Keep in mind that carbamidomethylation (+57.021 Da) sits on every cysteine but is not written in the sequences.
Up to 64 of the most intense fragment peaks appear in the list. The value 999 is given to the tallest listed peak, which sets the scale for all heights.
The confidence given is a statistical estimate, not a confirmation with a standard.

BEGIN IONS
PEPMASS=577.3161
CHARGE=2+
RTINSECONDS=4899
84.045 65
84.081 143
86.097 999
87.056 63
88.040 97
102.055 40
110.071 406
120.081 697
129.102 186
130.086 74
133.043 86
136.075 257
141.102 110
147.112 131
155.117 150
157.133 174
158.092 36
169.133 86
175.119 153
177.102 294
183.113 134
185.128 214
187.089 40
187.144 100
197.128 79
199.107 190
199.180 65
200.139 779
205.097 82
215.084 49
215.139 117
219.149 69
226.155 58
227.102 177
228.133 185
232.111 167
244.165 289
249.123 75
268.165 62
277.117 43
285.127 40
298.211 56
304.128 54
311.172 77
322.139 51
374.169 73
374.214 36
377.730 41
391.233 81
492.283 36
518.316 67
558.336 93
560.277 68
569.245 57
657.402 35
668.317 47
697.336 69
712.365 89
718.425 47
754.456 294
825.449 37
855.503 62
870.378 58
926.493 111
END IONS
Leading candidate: NITLGYTFPK
Match probability: 0.50
Other candidates: NLTLGYTFPK (prob. 0.50)
Observed mass: 1152.618 Da
Ions assigned (top candidate): 86.097 (imm L/I); 200.139 (a2); 120.081 (imm F); 244.165 (y2); 136.075 (imm Y); 129.102 (y1-H2O); 228.133 (b2); 84.081 (imm K-NH3); 147.112 (y1); 215.139 (int. IT); 926.493 (y8); 187.144 (int. IT-CO); 712.365 (y6); 391.233 (y3); 197.128 (int. IT-H2O); 311.172 (b3-H2O); 249.123 (int. TF); 130.086 (y1-NH3); 87.056 (a1); 226.155 (y2-H2O); 304.128 (int. GYT-H2O); 322.139 (int. GYT); 825.449 (y7); 492.283 (y4)

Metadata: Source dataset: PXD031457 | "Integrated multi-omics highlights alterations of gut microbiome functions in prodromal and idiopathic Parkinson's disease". Recorded for this sample: organism: human gut metagenome; material: feces. Enzyme used for proteolysis: trypsin. The measurements were made on Q Exactive HF.